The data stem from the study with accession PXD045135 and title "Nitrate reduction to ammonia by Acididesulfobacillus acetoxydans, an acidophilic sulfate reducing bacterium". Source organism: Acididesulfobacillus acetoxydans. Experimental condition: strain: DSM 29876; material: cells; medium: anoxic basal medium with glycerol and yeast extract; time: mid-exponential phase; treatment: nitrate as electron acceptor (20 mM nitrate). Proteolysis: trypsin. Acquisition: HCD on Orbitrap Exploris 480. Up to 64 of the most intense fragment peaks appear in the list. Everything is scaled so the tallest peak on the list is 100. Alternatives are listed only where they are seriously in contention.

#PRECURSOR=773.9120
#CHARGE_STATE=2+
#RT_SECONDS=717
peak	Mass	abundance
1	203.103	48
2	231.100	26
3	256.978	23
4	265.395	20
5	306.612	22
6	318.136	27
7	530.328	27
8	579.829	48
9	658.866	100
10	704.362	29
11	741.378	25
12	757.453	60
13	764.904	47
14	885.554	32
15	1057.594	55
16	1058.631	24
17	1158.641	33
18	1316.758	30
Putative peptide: TESATGDKGAVLIER, 0.90
Matched intensity: 70%
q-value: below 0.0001
Ion assignments: 658.866 = y13(2+) | 757.453 = y7 | 1057.594 = y10 | 203.103 = a2 | 579.829 = y11(2+) | 764.904 = parent-H2O(2+) | 1158.641 = y11 | 885.554 = y8 | 530.328 = y4 | 231.100 = b2